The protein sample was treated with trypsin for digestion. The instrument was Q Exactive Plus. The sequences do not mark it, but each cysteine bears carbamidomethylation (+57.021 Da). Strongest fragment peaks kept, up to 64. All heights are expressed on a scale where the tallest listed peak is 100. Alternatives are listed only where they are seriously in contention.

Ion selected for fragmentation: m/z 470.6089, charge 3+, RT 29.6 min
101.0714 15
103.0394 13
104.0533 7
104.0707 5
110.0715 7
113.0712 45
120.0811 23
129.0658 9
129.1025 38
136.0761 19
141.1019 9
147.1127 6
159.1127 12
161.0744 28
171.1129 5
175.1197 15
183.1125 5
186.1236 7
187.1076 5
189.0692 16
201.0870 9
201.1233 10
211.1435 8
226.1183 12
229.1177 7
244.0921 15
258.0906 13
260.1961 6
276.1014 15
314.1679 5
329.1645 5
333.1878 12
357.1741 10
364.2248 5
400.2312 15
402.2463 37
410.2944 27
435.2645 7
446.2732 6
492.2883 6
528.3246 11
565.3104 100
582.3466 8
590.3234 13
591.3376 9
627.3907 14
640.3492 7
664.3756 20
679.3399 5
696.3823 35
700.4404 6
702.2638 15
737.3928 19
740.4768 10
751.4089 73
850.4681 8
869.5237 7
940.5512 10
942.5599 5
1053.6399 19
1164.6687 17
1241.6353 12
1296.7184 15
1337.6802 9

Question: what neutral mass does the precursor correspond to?
1408.805 Da, calculated as (m/z − 1.00728) × 3.

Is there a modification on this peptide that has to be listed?
Nope.

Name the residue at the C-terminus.
Arginine, symbol R.

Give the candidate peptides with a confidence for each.
LDQLAEIVKPQR (high, 99%)

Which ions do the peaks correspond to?
ion	m/z
y_1	175.1197
y_3	400.2312
y_4	528.3246
y_5	627.3907
y_6	740.4768
y_7	869.5237
y_7++	435.2645
y_8	940.5512
y_9	1053.6399
y_11	1296.7184
b_2	229.1177
b_3	357.1741
y_10-NH3	1164.6687
y_10-H2O++	582.3466
y_11-NH3++	640.3492
a_2	201.1233
imm. Q	101.0714

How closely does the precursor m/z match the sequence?
Referenced to the computed m/z of 470.6085, the error is +0.7 ppm.

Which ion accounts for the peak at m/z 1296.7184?
The m/z 1296.7184 peak is y_11, meaning the last 11 residues (DQLAEIVKPQR), charge 1+.